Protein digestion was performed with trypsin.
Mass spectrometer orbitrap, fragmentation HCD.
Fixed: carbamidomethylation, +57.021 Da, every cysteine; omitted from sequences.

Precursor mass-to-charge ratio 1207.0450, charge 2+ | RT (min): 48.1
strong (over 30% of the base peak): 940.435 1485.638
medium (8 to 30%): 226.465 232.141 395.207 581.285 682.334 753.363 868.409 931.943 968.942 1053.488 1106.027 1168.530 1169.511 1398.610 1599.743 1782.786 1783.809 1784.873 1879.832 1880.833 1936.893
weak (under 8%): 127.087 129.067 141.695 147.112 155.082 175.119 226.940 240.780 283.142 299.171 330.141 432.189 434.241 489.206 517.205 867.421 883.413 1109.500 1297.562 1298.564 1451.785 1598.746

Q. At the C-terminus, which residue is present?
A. Arginine [R].

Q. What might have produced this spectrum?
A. GANSFGPPSISTEDWNATWYGR [almost certain, 99%]

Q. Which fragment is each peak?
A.
| m/z | ion |
|---|---|
| 175.119 | y1+ |
| 232.141 | y2+ |
| 395.207 | y3+ |
| 581.285 | y4+ |
| 682.334 | y5+ |
| 753.363 | y6+ |
| 867.421 | y7+ |
| 1053.488 | y8+ |
| 1168.530 | y9+ |
| 1297.562 | y10+ |
| 1398.610 | y11+ |
| 1485.638 | y12+ |
| 1598.746 | y13+ |
| 1782.786 | y15+ |
| 1879.832 | y16+ |
| 940.435 | y16++ |
| 1936.893 | y17+ |
| 968.942 | y17++ |
| 129.067 | b2+ |
| 330.141 | b4+ |
| 1169.511 | y21-H2O++ |
| 517.205 | b6-NH3+ |
| 127.087 | internal GP-CO |
| 155.082 | internal GP |
| 1298.564 | y10+ isotope |
| 1599.743 | y13+ isotope |
| 1880.833 | y16+ isotope |

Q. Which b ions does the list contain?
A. b2 and b4.